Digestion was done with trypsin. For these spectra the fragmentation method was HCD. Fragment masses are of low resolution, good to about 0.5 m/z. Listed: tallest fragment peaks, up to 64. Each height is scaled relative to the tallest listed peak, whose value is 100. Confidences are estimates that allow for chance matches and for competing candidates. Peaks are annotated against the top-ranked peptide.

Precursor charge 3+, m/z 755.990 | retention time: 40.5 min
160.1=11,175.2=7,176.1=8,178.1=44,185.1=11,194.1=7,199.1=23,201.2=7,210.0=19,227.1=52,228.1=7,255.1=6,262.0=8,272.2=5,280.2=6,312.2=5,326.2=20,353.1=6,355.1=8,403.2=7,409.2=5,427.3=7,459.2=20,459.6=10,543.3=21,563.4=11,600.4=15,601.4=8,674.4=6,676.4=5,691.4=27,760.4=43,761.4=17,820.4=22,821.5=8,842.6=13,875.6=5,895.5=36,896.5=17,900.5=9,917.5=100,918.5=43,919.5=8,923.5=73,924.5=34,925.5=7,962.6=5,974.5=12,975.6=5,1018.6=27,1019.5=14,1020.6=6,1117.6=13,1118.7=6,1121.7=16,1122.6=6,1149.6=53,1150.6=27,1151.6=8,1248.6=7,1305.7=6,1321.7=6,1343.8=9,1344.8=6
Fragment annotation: y(1) +R (175.2); y(3) +NN (403.2); y(4) +C(cam) (563.4); y(5) +Q (691.4); y(6) +E (820.4); y(7) +P (917.5); y(7) 2+ (459.6); y(8) +T (1018.6); y(9) +V (1117.6); y(11) +PE (1343.8); b(4) (543.3); b(6) +C(cam)G (760.4); b(7) +Y (923.5); b(8) +P (1020.6); b(9) +E (1149.6); b(10) +V (1248.6); y(5)-NH3 (674.4); y(7)-NH3 (900.5); b(2)-NH3 (312.2); a(7) (895.5); b(6) isotope (761.4); y(6) isotope (821.5); y(7) isotope (918.5); b(7) isotope (924.5); y(8) isotope (1019.5); y(9) isotope (1118.7); b(9) isotope (1150.6); y(11) isotope (1344.8)
Candidate peptides:
* (cam)-DRVDC(cam)GYPEVTPEQC(cam)NNR | very weak
* DRVD(cam)C(cam)GYPEVTPEQC(cam)NNR | very weak
* D(cam)RVDC(cam)GYPEVTPEQC(cam)NNR | very weak
Observed mass: 2264.948 Da